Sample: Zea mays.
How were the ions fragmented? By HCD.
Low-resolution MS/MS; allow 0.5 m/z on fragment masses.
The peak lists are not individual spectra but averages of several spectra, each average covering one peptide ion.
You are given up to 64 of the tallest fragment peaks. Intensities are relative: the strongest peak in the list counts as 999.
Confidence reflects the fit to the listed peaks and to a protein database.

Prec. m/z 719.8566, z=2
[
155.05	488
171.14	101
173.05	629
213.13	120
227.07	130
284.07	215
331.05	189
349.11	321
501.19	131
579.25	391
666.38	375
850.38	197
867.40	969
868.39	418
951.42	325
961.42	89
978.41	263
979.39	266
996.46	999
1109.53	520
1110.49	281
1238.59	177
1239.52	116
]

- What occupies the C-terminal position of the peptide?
  Lysine, symbol K.

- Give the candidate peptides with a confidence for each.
  EAELENSFIGTTK (almost certain, 99%)

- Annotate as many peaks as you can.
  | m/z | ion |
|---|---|
| 349.11 | y3 +TTK |
| 666.38 | y6 +FIG |
| 867.40 | y8 +NS |
| 996.46 | y9 +E |
| 1109.53 | y10 +L |
| 1238.59 | y11 +E |
| 501.19 | y5-H2O |
| 850.38 | y8-NH3 |
| 978.41 | y9-H2O |
| 979.39 | y9-NH3 |
| 173.05 | a2 |
| 868.39 | y8 13C |
| 1110.49 | y10 13C |
| 1239.52 | y11 13C |

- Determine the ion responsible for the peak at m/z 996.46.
  At m/z 996.46 the ion is y9, which denotes the last 9 residues (ENSFIGTTK), charge 1+.